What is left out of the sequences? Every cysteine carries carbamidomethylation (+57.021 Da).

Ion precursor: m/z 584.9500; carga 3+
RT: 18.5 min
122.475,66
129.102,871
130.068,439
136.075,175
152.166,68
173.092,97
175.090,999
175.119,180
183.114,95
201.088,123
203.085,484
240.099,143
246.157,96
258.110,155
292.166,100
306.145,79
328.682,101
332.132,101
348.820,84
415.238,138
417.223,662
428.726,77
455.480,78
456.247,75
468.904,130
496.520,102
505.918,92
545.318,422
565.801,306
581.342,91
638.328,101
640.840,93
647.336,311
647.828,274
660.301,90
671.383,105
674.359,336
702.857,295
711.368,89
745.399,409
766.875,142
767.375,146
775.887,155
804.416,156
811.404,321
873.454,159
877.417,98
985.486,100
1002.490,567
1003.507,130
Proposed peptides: {"MAEQYKEQAEKGNAR": 0.99}
Mods: none; Elemental formula: C72H117N23O26S; Monoisotopic mass: 1751.8261 Da; Precursor mass error: +1.2 ppm; Share of listed intensity explained: 70%; From protein: Myosin-11 (MYH11, P35749); Protein positions: 1864-1878; Measured neutral mass: 1751.828 Da
Identified fragments: 175.119 is y1 +R, 246.157 is y2 +A, 417.223 is y4 +GN, 545.318 is y5 +K, 674.359 is y6 +E, 745.399 is y7 +A, 873.454 is y8 +Q, 1002.490 is y9 +E, 565.801 is y10++ +K, 647.336 is y11++ +Y, 711.368 is y12++ +Q, 775.887 is y13++ +E, 811.404 is y14++ +A, 203.085 is b2 +MA, 332.132 is b3 +E, 328.682 is y6-H2O++, 428.726 is y8-NH3++, 985.486 is y9-NH3, 638.328 is y11-H2O++, 702.857 is y12-NH3++, 766.875 is y13-H2O++, 767.375 is y13-NH3++, 660.301 is b11-NH3++, 175.090 is a2, 173.092 is internal-AE-CO, 201.088 is internal-AE, 240.099 is internal-EQ-H2O, 258.110 is internal-EQ, 292.166 is internal-YK, 136.075 is Y immonium

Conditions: The sample was obtained from Homo sapiens. Radical prostatectomy tissue in RNAlater, lysed in 6 M urea/DTT, reduced, alkylated, trypsin digested, HLB SPE desalted; nanoLC C18 reversed phase, Orbitrap positive-mode data-dependent HCD, label-free. Sample details: material: prostate tissue; clinical group: benign prostatic hyperplasia. The peptides result from digestion with trypsin. The spectra come from Q Exactive, and fragmentation was by HCD.